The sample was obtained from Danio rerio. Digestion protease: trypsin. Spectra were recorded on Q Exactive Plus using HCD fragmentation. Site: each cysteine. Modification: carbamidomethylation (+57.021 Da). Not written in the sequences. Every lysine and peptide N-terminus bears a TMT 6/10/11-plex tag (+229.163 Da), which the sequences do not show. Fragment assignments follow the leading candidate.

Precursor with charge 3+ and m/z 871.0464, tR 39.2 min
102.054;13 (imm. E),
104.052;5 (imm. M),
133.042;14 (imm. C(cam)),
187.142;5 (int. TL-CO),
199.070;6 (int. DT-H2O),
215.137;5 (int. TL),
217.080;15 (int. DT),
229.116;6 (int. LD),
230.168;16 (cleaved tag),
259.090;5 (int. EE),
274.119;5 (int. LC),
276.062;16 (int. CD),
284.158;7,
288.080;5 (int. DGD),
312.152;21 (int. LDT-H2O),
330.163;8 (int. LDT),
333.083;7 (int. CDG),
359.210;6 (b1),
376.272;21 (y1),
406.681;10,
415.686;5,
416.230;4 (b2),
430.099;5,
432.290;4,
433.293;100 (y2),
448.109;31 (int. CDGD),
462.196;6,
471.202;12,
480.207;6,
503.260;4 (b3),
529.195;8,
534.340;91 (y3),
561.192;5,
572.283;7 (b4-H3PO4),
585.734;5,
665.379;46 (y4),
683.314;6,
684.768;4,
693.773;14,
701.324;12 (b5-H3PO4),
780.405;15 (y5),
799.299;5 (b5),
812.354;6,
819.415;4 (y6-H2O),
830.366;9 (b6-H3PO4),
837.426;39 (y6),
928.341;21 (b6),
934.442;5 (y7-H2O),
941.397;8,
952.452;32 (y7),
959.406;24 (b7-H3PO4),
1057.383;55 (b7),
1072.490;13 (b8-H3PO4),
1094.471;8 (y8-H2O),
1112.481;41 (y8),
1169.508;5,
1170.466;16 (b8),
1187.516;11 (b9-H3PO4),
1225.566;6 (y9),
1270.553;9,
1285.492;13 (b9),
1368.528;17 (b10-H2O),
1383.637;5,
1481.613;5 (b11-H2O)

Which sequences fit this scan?
EGSS(ph)EEELDTLCDGDMTGK 0.90; or EGS(ph)SEEELDTLCDGDMTGK 0.05